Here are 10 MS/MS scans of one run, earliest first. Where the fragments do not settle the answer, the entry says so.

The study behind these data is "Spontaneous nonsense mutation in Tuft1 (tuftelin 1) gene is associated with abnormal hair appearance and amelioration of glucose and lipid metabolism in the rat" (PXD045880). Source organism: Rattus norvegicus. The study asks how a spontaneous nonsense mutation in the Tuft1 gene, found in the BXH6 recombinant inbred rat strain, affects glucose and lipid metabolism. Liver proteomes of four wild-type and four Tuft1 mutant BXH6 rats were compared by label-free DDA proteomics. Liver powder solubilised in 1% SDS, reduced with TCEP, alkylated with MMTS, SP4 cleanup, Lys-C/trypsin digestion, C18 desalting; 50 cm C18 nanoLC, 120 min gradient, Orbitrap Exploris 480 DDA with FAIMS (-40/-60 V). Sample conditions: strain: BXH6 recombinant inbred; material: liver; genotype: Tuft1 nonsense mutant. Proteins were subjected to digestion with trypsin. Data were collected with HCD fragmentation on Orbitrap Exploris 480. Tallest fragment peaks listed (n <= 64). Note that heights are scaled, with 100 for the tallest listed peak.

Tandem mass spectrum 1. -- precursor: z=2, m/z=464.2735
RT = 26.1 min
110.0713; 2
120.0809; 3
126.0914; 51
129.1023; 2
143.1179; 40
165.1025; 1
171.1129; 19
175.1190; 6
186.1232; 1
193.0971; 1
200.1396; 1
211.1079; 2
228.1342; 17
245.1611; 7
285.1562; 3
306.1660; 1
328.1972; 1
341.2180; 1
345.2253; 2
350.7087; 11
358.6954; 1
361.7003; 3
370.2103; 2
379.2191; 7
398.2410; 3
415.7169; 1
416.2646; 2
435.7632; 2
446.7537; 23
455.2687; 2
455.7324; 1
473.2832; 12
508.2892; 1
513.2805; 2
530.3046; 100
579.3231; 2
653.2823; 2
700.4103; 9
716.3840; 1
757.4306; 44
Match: AVNIGQIGR
Estimated confidence: 40%
Not ruled out: AVNGIQIGR 30%; none of these 30%
Two adjacent residues could be the other way round.
What each peak is under the best match:
y1	175.1190
y3	345.2253
y4	473.2832
y5	530.3046
y7	757.4306
y7(2+)	379.2191
b2	171.1129
b3	285.1562
b4	398.2410
y3-NH3	328.1972
y5-NH3	513.2805
a2	143.1179
internal-NI-CO	200.1396
internal-NI	228.1342

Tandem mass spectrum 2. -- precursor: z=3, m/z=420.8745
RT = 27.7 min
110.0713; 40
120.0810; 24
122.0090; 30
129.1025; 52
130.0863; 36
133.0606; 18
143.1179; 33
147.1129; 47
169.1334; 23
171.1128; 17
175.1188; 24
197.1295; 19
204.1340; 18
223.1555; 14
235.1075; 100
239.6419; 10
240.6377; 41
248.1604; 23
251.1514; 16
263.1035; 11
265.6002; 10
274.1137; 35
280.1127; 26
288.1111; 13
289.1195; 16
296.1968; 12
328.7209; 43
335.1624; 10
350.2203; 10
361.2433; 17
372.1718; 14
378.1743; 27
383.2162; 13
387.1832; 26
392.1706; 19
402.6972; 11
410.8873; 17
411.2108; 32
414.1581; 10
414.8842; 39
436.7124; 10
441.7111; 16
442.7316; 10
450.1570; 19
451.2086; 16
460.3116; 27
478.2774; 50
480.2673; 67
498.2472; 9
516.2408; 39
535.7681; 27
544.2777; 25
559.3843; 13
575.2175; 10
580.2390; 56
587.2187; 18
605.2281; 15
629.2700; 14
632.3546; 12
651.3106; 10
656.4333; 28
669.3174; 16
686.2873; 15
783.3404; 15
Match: HIVQPGC[Methylthio]PAHR
Estimated confidence: 99%
Mods: methylthio (MMTS) blocking on C7
Chemical formula: C53H85N19O13S2
Explained intensity: 23%
Order not fixed by the main ion series: H1-I2, A9-H10
What each peak is:
y1	175.1188
y3	383.2162
y4	480.2673
y4(2+)	240.6377
y5	629.2700
y6	686.2873
y7	783.3404
y7(2+)	392.1706
b2	251.1514
b3	350.2203
b4	478.2774
b4(2+)	239.6419
b6	632.3546
a2	223.1555
imm H	110.0713

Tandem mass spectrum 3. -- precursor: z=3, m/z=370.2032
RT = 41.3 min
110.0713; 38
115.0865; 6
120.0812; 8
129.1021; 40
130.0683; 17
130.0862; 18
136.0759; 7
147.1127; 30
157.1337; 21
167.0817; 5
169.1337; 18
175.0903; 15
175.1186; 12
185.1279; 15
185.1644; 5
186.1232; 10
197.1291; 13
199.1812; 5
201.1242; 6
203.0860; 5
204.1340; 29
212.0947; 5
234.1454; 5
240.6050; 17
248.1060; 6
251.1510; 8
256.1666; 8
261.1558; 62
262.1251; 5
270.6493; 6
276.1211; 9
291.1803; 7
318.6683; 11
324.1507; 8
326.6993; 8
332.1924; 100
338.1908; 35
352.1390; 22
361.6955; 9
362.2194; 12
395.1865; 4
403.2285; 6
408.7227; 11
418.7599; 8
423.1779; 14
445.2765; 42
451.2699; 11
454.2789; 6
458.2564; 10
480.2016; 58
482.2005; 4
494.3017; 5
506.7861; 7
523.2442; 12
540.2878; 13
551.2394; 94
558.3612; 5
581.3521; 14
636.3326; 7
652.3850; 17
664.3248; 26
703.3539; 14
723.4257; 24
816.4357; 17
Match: unidentified

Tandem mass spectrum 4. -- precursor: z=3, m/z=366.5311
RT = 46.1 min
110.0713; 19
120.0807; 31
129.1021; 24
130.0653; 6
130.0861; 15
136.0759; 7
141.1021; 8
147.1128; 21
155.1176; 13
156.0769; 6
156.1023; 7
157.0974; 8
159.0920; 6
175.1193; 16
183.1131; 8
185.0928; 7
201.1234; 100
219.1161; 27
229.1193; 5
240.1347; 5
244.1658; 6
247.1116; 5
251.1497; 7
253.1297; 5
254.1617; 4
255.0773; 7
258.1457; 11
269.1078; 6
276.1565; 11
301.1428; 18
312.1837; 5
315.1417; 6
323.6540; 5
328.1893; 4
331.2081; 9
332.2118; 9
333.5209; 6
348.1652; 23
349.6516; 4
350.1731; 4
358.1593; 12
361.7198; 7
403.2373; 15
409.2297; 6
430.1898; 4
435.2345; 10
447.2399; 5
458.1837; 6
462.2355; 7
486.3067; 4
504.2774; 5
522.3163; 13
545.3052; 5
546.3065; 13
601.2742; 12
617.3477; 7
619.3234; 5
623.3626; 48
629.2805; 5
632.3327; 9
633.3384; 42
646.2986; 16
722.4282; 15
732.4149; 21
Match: TVFNLGQYR
Estimated confidence: 35%
Not ruled out: none of these 65%
What each peak is:
y1	175.1193
b2	201.1234
b4	462.2355
b6	632.3327
y5-NH3	619.3234
b2-H2O	183.1131
imm F	120.0807
imm Y	136.0759

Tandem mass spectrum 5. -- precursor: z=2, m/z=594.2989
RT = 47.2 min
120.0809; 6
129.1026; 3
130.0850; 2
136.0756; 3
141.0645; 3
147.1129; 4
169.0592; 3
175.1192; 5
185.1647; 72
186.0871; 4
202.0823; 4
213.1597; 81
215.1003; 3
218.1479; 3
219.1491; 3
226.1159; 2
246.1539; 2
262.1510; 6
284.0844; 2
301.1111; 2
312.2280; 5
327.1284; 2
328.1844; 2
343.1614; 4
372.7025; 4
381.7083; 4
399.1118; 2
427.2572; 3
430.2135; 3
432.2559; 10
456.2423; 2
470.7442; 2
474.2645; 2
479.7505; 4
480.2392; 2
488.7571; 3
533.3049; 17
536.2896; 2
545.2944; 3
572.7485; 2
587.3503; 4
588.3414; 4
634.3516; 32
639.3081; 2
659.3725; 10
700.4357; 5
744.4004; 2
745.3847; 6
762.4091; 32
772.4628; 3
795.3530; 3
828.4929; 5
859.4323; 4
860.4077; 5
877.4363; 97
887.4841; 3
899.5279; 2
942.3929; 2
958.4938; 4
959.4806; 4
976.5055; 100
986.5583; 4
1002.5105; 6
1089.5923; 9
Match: ANDDLAQEIAK
Estimated confidence: 90%
Mods: none
Chemical formula: C49H82N14O20
Explained intensity: 8%
Order not fixed by the main ion series: A1-N2, Q7-I9
What each peak is:
y1	147.1129
y2	218.1479
y5	588.3414
y6	659.3725
y7	772.4628
y8	887.4841
y9	1002.5105
b2	186.0871
b3	301.1111
y1-H2O	129.1026
y1-NH3	130.0850
b2-NH3	169.0592
b3-NH3	284.0844
b4-NH3	399.1118

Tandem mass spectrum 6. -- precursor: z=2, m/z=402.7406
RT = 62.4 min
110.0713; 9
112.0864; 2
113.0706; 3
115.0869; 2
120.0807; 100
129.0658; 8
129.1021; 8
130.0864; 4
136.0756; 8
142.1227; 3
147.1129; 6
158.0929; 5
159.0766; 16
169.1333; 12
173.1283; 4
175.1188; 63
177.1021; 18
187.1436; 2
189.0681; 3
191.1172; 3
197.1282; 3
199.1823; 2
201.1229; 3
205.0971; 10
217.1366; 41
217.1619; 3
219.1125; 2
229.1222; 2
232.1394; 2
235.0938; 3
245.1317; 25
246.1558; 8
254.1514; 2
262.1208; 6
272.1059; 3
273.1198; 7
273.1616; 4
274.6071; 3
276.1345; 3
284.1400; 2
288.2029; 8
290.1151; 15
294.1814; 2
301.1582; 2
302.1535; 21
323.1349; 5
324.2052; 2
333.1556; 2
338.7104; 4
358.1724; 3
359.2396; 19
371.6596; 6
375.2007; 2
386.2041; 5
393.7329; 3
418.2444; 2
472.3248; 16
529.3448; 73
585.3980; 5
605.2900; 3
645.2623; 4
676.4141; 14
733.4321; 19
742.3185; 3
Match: AGFGLLAR
Estimated confidence: 98%
Mods: none
Chemical formula: C37H61N11O9
Explained intensity: 58%
Order not fixed by the main ion series: none
What each peak is:
y1	175.1188
y2	246.1558
y3	359.2396
y4	472.3248
y5	529.3448
y6	676.4141
y6(2+)	338.7104
y7	733.4321
b2	129.0658
b3	276.1345
b4	333.1556
y1-NH3	158.0929
parent-H2O(2+)	393.7329
internal-GF-CO	177.1021
internal-GF	205.0971
internal-GFG	262.1208
internal-GFGL	375.2007
imm R-NH3	112.0864
imm F	120.0807

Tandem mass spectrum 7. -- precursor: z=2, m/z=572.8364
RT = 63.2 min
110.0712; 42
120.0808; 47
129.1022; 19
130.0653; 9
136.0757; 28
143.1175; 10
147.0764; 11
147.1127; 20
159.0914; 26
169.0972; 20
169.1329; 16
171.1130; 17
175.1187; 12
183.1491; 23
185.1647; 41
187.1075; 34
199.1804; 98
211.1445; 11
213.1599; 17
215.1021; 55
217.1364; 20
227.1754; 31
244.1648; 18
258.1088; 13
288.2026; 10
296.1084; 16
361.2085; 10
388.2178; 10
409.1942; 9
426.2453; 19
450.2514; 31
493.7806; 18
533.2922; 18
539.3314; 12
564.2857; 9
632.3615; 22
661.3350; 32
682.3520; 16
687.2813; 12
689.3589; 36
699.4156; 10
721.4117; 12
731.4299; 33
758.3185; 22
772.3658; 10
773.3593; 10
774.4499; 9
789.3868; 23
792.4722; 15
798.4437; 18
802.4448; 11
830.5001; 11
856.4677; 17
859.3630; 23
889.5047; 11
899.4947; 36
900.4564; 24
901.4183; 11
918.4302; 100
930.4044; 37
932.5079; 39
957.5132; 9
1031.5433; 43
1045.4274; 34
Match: LGGSVVVSLEGK
Estimated confidence: 90%
Mods: none
Chemical formula: C50H89N13O17
Explained intensity: 12%
Order not fixed by the main ion series: L1-G2, G3-S4, S8-G11
What each peak is:
y1	147.1127
y5	533.2922
y6	632.3615
y7	731.4299
y8	830.5001
b2	171.1130
y1-H2O	129.1022
y2-NH3	187.1075
a2	143.1175
Another precursor seems to contribute: VDATADYIC[Methylthio]K/2 at m/z 572.76, with b2 215.1021, y2 296.1084, y3 409.1942, y5 687.2813, y6 758.3185, y7 859.3630, y8 930.4044, y9 1045.4274

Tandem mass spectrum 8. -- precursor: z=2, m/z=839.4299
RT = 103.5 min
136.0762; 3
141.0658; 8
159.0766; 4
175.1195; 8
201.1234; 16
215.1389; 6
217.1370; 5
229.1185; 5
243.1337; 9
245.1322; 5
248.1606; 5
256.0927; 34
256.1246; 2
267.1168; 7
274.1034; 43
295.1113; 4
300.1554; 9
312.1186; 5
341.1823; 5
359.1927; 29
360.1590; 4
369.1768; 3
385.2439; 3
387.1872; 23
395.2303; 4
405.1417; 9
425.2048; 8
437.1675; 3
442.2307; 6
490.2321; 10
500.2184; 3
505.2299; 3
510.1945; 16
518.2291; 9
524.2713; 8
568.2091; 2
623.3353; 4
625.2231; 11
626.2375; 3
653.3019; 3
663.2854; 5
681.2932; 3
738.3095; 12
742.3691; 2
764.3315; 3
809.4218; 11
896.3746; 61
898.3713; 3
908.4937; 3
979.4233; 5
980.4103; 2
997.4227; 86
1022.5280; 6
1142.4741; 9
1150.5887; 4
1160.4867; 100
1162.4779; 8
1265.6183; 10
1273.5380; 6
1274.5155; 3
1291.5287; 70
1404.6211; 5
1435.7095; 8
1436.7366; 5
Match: IEGLDQNVWVEFTK
Estimated confidence: 90%
Mods: none
Chemical formula: C77H116N18O24
Explained intensity: 11%
Order not fixed by the main ion series: I1-E2, T13-K14
What each peak is:
y2	248.1606
y3	395.2303
y4	524.2713
y5	623.3353
y6	809.4218
y7	908.4937
y8	1022.5280
y9	1150.5887
y10	1265.6183
y12	1435.7095
b2	243.1337
b3	300.1554
a2	215.1389
Another precursor seems to contribute: GTDIMYTGTLDC[Methylthio]WR/2 at m/z 839.36, with b2 159.0766, y1 175.1195, b3 274.1034, b4 387.1872, y3 510.1945, b5 518.2291, y4 625.2231, b6 681.2932, y5 738.3095, y7 896.3746, y8 997.4227, y9 1160.4867, y10 1291.5287

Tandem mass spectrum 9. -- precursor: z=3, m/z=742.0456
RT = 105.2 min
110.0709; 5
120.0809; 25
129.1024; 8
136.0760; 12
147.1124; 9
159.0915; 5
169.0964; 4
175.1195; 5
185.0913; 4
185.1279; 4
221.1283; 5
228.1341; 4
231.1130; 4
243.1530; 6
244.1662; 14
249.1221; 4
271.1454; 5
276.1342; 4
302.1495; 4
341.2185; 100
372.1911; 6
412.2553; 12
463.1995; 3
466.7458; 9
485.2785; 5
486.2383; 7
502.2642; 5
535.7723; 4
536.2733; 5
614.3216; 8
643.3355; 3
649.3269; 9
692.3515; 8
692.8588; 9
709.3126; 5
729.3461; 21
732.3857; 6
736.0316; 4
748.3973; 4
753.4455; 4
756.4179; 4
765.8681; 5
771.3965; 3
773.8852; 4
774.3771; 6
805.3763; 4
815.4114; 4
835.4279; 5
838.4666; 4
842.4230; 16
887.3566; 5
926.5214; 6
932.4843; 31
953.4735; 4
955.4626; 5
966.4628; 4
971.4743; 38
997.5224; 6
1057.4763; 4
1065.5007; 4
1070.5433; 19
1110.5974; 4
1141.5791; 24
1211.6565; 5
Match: FTALSSESIENLPSVFGSNPK
Estimated confidence: 90%
Mods: none
Chemical formula: C99H154N24O34
Explained intensity: 31%
Order not fixed by the main ion series: F1-T2, A3-E10, N11-L12, G17-N19
What each peak is:
y1	147.1124
y2	244.1662
y5	502.2642
y6	649.3269
y7	748.3973
y8	835.4279
y9	932.4843
y9(2+)	466.7458
b2	249.1221
b10	1065.5007
y1-H2O	129.1024
y11-H2O	1141.5791
y13-NH3(2+)	692.8588
b2-H2O	231.1130
b3-H2O	302.1495
b8-H2O	805.3763
a2	221.1283
parent-H2O(3+)	736.0316
imm F	120.0809

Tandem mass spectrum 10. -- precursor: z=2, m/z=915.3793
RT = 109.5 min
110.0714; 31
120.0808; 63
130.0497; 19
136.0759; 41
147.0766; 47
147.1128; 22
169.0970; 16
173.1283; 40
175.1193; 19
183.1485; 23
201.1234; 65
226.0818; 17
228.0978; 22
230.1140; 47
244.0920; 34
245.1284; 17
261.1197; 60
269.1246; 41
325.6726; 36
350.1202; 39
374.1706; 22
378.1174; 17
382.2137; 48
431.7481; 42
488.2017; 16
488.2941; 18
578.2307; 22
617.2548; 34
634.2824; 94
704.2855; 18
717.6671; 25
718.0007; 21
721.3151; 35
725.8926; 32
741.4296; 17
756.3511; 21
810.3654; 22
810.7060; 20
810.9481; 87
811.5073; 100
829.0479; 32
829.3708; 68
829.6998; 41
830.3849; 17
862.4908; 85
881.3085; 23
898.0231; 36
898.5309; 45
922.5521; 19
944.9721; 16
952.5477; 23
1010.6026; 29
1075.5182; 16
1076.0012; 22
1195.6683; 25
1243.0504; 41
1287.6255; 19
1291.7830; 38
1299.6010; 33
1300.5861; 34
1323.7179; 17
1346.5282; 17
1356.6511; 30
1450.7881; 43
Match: TVC[Methylthio]VEMGDVESPFENQ
Estimated confidence: 99%
Mods: methylthio (MMTS) blocking on C3
Chemical formula: C75H116N18O29S3
Explained intensity: 28%
Order not fixed by the main ion series: T1-V2, V4-E5, M6-E10, P12-E14
What each peak is:
y1	147.0766
y2	261.1197
y5	634.2824
y6	721.3151
b2	201.1234
b3	350.1202
b5	578.2307
y1-NH3	130.0497
y2-NH3	244.0920
y5-NH3	617.2548
y6-NH3	704.2855
a2	173.1283
internal-PFE	374.1706
internal-C[Methylthio]VE	378.1174
imm F	120.0808